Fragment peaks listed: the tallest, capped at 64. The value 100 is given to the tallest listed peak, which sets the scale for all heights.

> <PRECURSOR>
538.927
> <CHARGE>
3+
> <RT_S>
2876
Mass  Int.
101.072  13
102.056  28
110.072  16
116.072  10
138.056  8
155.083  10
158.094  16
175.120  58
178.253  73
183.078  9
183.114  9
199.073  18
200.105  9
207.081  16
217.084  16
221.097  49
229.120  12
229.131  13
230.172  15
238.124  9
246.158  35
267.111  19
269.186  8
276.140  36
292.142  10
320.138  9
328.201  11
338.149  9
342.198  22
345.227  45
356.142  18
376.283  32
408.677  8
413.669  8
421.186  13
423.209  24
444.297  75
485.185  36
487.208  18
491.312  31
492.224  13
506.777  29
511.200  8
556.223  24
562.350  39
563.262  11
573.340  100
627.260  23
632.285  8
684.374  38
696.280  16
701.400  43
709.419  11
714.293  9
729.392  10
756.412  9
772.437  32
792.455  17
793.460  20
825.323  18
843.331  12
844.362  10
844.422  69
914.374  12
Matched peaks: 573.340 = y5, 444.297 = y4, 175.120 = y1, 345.227 = y3, 701.400 = y6, 684.374 = y6-NH3, 485.185 = b4, 246.158 = y2, 772.437 = y7, 102.056 = immonium E, 556.223 = b5, 627.260 = b6, 342.198 = y6-H2O²⁺, 267.111 = int. HE, 356.142 = b3, 199.073 = int. SE-H2O, 825.323 = b8-H2O, 110.072 = immonium H, 158.094 = y1-NH3, 217.084 = int. SE, 696.280 = b7-H2O, 421.186 = b4-CH4SO, 101.072 = immonium Q, 492.224 = b5-CH4SO, 229.131 = y2-NH3, 843.331 = b8, 914.374 = b9, 229.120 = int. EV, 328.201 = y3-NH3, 563.262 = b6-CH4SO, 155.083 = b2-CH4SO, 292.142 = b3-CH4SO, 320.138 = int. HEA-H2O, 714.293 = b7, 200.105 = int. AQ, 338.149 = int. HEA
Best candidate: AM(ox)HEAASEAQEVVAR
Conf.: fair
Close rivals: AMH(ox)EAASEAQEVVAR (speculative)
The doubt is over which residue is modified.
Protein match: Methyl-accepting chemotaxis sensory transducer (Dhaf_4393, B8FVJ6)
Residues: 348-362
Neutral mass: 1613.759 Da

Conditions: Species: Desulfitobacterium hafniense DCB-2. Experimental condition: strain: DCB-2; material: cells; extract: OFF-Gel peptide fraction; fraction: 03. Enzymatic digestion was performed using trypsin. The measurements used Orbitrap Fusion Lumos as the mass spectrometer and HCD for fragmentation.